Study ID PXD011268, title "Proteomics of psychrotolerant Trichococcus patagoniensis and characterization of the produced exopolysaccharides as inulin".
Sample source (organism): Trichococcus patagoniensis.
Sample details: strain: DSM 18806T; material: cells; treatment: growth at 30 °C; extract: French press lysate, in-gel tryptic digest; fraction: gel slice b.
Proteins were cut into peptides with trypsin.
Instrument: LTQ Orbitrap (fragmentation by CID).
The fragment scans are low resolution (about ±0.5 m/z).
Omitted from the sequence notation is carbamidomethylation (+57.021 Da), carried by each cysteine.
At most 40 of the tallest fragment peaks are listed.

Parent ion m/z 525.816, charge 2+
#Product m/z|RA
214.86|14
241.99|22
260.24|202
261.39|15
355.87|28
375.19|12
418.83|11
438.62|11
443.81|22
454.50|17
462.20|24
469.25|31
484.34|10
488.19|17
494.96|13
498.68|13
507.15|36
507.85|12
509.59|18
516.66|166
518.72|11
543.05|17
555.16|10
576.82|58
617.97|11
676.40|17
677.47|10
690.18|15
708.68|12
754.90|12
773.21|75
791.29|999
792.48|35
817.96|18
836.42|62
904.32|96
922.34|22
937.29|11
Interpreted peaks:
| m/z | ion |
|---|---|
| 241.99 | y2-H2O |
| 260.24 | y2 |
| 469.25 | y8++ |
| 516.66 | precursor-H2O++ |
| 773.21 | b7-H2O |
| 791.29 | b7 |
| 792.48 | b7 isotope |
| 836.42 | y7 |
| 904.32 | b8 |
Ranked matches:
1. LTGYKIDIK (almost certain, 99%)
Mods: none
Chemical formula: C49H83N11O14
Calculated monoisotopic mass: 1049.6121 Da
Share of listed intensity explained: 77%
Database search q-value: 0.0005
Order not shown by the fragments: G3-D7